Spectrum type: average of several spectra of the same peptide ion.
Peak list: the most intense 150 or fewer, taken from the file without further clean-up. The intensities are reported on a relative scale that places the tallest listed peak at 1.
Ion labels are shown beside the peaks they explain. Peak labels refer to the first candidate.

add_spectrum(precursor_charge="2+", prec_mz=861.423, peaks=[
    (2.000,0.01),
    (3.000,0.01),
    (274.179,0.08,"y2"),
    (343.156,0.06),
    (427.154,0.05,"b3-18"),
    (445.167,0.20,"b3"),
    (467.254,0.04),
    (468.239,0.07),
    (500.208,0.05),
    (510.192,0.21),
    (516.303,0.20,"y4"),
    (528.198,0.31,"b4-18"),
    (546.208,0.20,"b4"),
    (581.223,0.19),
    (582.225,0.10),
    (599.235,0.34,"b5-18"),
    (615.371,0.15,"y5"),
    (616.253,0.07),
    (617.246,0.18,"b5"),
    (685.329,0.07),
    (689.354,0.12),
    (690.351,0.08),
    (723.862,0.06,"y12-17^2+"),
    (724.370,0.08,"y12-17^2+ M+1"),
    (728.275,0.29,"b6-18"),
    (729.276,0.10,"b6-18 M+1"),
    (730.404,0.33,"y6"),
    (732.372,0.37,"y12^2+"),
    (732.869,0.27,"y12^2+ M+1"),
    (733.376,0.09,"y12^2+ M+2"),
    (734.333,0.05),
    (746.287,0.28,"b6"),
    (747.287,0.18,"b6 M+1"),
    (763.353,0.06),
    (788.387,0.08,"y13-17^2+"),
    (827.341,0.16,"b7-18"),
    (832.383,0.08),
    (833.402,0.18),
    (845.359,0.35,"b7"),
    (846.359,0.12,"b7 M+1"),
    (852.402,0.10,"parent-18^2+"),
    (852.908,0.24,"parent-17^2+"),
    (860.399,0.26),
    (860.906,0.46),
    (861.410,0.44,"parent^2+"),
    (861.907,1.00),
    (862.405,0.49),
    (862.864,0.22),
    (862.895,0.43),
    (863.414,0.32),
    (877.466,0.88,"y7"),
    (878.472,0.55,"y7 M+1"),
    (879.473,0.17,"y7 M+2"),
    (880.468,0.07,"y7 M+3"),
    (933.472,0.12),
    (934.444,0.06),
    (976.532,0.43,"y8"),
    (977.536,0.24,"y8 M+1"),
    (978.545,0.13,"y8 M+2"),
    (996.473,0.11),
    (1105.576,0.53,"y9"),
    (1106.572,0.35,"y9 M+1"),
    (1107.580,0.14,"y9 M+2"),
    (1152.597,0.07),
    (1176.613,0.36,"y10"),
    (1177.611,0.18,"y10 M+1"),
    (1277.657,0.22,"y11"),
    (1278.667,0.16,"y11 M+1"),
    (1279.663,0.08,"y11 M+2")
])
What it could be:
1) EEWTAEVFDVELVR	secure, 99%
PTMs: none; Elemental formula: C78H116N18O26; Monoisotopic mass: 1720.8308 Da; Matched intensity: 66%; Stretches of unproven order: E11-L12, V13-R14

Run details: Source species: Zea mays. Fragmentation type: CID.